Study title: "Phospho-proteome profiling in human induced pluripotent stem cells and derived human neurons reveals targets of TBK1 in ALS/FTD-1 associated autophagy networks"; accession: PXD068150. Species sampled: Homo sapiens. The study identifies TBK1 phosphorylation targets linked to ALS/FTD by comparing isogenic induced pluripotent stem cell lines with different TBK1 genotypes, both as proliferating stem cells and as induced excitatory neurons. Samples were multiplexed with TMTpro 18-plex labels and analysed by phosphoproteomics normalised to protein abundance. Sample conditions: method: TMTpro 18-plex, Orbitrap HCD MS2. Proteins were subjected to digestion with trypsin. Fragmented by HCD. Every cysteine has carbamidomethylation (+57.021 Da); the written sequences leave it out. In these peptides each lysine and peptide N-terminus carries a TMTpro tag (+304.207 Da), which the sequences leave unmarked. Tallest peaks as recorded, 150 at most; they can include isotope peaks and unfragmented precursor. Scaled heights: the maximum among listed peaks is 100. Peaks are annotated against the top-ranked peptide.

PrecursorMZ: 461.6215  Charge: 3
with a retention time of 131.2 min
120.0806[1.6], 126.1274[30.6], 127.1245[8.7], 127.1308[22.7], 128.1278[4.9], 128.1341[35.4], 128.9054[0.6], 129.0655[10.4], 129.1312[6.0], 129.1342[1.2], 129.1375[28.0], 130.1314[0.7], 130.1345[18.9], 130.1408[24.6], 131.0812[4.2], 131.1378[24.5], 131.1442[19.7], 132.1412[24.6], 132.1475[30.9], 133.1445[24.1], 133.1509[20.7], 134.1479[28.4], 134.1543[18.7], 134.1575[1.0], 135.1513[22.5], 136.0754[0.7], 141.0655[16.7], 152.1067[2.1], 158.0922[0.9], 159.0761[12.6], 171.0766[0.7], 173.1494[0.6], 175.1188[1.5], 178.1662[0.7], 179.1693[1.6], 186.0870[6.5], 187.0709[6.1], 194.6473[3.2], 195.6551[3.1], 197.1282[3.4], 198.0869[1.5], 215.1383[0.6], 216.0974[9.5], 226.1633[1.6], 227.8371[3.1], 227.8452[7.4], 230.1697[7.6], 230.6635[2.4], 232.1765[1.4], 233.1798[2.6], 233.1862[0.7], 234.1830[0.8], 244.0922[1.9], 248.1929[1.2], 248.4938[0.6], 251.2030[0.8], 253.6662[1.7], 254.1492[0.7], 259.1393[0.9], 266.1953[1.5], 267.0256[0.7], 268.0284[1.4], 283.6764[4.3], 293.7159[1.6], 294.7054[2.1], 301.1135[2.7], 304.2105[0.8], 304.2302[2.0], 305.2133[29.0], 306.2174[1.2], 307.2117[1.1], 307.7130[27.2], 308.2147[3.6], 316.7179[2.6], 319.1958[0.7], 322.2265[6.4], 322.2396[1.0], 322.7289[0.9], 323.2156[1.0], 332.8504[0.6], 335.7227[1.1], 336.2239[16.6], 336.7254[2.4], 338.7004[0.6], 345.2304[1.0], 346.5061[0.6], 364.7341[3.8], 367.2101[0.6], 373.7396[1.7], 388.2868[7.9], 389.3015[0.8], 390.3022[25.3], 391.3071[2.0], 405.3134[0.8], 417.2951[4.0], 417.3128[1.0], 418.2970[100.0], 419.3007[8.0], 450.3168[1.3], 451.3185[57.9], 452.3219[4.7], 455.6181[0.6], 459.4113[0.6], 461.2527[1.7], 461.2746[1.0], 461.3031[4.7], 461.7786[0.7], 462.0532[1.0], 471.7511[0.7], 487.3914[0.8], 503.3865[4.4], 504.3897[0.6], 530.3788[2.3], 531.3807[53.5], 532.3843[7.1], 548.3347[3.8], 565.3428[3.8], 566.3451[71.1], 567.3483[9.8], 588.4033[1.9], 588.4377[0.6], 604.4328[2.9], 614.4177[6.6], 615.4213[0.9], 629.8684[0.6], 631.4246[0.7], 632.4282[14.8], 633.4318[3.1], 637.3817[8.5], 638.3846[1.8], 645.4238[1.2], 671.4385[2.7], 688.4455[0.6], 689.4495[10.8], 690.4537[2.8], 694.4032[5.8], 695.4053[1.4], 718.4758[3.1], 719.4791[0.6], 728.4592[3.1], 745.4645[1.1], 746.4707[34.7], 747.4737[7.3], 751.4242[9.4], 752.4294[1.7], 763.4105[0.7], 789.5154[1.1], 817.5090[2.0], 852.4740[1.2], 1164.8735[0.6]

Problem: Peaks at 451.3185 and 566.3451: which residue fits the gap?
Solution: The observed gap, 115.0266, agrees with the residue mass of aspartate (D), 115.0269.

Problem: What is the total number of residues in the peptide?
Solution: The peptide is 8 residues long.

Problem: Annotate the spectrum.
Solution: y1 +K at 451.3185; y1²⁺ at 226.1633; y2 +D at 566.3451; y2²⁺ at 283.6764; y3 +A at 637.3817; y3²⁺ at 319.1958; y4 +G at 694.4032; y5 +G at 751.4242; y6 +T at 852.4740; b1 +I at 418.2970; b2 +L at 531.3807; b3 +T at 632.4282; b4 +G at 689.4495; b5 +G at 746.4707; b6 +A at 817.5090; y2-H2O at 548.3347; y4-H2O²⁺ at 338.7004; y5-H2O²⁺ at 367.2101; b3-H2O at 614.4177; b4-H2O at 671.4385; b5-H2O at 728.4592; a1 at 390.3022; a2 at 503.3865; a3 at 604.4328; a5 at 718.4758; a6 at 789.5154; parent-H2O³⁺ at 455.6181; internal GA at 129.0655; internal TG-CO at 131.0812; internal TG-H2O at 141.0655; internal TG at 159.0761; internal GGA at 186.0870; internal AD at 187.0709; internal LT-H2O at 197.1282; internal TGG-H2O at 198.0869; internal LT at 215.1383; internal TGG at 216.0974; internal GAD at 244.0922; internal GGAD at 301.1135; whole tag at 305.2133; reporter ion at 126.1274; reporter ion at 127.1245; reporter ion at 127.1308; reporter ion at 128.1278; reporter ion at 128.1341; reporter ion at 129.1312; reporter ion at 129.1342; reporter ion at 129.1375; reporter ion at 130.1314; reporter ion at 130.1345; reporter ion at 130.1408; reporter ion at 131.1378; reporter ion at 131.1442; reporter ion at 132.1412; reporter ion at 132.1475; reporter ion at 133.1445; reporter ion at 133.1509; reporter ion at 134.1479; reporter ion at 134.1543; reporter ion at 134.1575; reporter ion at 135.1513; whole tag iso1 at 306.2174; a1 iso1 at 391.3071; b1 iso1 at 419.3007; y1 iso1 at 452.3219; a2 iso1 at 504.3897; b2 iso1 at 532.3843; y2 iso1 at 567.3483; b3-H2O iso1 at 615.4213; b3 iso1 at 633.4318; y3 iso1 at 638.3846; b4 iso1 at 690.4537; y4 iso1 at 695.4053; a5 iso1 at 719.4791; b5 iso1 at 747.4737; y5 iso1 at 752.4294

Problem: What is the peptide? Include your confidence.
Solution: ILTGGADK
Conf.: secure, 99%
Other possibilities: -

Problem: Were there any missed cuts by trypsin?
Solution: There are none.

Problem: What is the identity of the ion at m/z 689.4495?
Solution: mz=689.4495; ion=b4; description=the first 4 residues (ILTG), charge 1+

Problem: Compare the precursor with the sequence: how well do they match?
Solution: The mass error is 0.0 ppm, as the calculated m/z is 461.6215.

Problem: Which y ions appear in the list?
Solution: y1, y2, y3, y4, y5 and y6.